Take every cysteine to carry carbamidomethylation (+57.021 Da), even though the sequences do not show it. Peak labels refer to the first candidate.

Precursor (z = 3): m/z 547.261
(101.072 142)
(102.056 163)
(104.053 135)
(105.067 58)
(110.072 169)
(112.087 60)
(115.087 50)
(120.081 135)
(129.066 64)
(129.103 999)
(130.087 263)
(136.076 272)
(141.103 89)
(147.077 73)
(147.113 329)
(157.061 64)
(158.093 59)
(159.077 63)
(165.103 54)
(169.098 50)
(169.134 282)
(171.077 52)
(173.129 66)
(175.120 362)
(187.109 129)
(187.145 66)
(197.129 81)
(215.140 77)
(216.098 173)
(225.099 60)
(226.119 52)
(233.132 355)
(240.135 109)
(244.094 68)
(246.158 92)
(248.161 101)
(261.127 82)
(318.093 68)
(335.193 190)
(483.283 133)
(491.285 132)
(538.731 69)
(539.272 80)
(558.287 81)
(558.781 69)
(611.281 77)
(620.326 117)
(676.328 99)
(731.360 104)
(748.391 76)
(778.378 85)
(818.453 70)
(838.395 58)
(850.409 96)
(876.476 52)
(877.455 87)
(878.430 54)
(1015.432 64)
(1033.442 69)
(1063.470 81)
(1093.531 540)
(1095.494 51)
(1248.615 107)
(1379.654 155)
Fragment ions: 147.11: y1 +K | 248.16: y2 +T | 335.19: y3 +S | 491.29: y5 +GV | 620.33: y6 +E | 748.39: y7 +Q | 876.48: y8 +K | 1248.62: y11 +DQE | 1379.65: y12 +M | 261.13: b2 +M(ox)I | 129.10: y1-H2O | 130.09: y1-NH3 | 731.36: y7-NH3 | 558.29: y10-H2O(2+) | 558.78: y10-NH3(2+) | 197.13: b2-CH4SO | 233.13: a2 | 101.07: Q immonium | 102.06: E immonium | 104.05: M immonium
Rank 1: M(ox)IMDQEKQEGVSTK (95%)
PTMs: oxidation on M1; Theoretical neutral mass: 1638.7593 Da; Share of listed intensity explained: 45%; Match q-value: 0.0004; Protein's organism: Homo sapiens; Order not fixed by the main ion series: M1-I2, D4-E6, G10-V11

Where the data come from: Species sampled: Homo sapiens. Conditions of this sample: strain: HCT116 RAD21-mAID-mClover OsTIR1; material: chromatin-bound protein immunoprecipitate. Peptides were produced with trypsin as the protease. Spectrometer: Q Exactive. Note that fragments of known charge are reported as if singly charged.